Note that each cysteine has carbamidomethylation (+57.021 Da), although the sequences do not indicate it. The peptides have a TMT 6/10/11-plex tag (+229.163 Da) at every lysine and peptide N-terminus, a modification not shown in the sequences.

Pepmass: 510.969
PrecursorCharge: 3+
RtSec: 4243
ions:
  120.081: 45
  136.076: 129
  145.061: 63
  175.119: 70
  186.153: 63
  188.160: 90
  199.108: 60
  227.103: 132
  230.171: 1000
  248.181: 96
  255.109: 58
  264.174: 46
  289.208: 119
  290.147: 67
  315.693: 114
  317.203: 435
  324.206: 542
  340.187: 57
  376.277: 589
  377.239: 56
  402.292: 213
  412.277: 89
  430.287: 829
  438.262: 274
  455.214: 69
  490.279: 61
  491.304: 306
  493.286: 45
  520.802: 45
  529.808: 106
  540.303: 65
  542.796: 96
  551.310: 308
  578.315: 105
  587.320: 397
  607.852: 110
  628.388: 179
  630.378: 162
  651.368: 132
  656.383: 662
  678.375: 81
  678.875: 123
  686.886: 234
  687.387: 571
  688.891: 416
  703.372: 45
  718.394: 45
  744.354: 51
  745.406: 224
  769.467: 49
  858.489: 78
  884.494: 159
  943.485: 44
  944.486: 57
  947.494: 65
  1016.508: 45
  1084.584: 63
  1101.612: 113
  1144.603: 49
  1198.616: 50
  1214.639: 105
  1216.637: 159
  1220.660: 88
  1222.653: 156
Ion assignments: y1 = 376.277; y2 = 491.304; y3²⁺ = 324.206; y5²⁺ = 438.262; y7 = 1101.612; y7²⁺ = 551.310; y8²⁺ = 607.852; b1 = 317.203; b2 = 430.287; b4 = 656.383; b5 = 769.467; b6 = 884.494; b7²⁺ = 520.802; b8²⁺ = 578.315; y3-NH3 = 630.378; y3-NH3²⁺ = 315.693; y4-NH3 = 745.406; y5-NH3 = 858.489; y7-NH3 = 1084.584; y7-NH3²⁺ = 542.796; b2-H2O = 412.277; a1 = 289.208; a2 = 402.292; a4 = 628.388; internal PE-CO = 199.108; internal PE = 227.103; internal LPE = 340.187; internal PELD = 455.214; whole tag = 230.171
Rank 1: SLPELDRDK, probability 0.99
Modifications: only the fixed ones
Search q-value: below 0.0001
Protein: Band 4.1-like protein 1 (Epb41l1, Q9Z2H5)
Taxon: Mus musculus

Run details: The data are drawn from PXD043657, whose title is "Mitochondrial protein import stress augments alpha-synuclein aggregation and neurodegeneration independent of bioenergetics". The sample was prepared from Mus musculus. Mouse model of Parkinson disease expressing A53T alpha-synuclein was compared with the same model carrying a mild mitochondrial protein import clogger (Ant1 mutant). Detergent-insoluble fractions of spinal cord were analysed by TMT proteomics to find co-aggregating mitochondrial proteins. Sample details: material: spinal cord, Triton X-100 insoluble fraction; extract: 0.5% Triton X-100 insoluble fraction. Enzymatic digestion was performed using trypsin. Mass spectrometer used: Orbitrap Fusion Lumos.